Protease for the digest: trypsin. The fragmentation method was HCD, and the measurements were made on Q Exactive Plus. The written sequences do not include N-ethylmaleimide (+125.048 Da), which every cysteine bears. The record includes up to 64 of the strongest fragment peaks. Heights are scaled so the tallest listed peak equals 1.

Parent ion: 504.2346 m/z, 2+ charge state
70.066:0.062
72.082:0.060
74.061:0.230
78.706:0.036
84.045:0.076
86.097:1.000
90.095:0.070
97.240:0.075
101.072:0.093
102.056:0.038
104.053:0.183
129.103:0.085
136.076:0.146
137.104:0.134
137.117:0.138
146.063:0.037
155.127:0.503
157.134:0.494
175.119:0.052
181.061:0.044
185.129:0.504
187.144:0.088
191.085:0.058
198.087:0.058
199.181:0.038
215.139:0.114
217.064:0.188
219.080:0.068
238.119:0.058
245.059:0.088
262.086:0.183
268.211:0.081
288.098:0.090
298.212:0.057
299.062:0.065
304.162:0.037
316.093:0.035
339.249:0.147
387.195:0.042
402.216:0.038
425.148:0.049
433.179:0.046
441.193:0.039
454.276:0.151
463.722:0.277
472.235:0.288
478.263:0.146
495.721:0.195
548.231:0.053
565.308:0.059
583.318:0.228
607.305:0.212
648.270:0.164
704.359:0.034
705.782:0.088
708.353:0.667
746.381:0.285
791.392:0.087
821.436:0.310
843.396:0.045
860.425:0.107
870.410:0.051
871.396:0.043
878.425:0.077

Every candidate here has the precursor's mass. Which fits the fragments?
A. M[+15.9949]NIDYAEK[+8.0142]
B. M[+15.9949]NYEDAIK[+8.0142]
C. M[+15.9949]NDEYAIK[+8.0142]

Option B. Count the b and y ions that match: 4 for A, 9 for B and 6 for C.

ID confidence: firm, 99%
Ion assignments: {"Imm-E-H2O": 84.045, "Imm-L/I": 86.097, "Imm-E": 102.056, "Imm-M": 104.053, "Imm-Y": 136.076, "y1-H2O": 137.117, "y1": 155.127, "b2-CH4SO": 198.087, "b2-NH3": 245.059, "b2": 262.086, "y2": 268.211, "y3": 339.249, "b3": 425.148, "y4": 454.276, "prec-CH4SO 2+": 472.235, "prec-NH3 2+": 495.721, "y5-H2O": 565.308, "y5": 583.318, "y6": 746.381, "y7-NH3": 843.396, "y7": 860.425}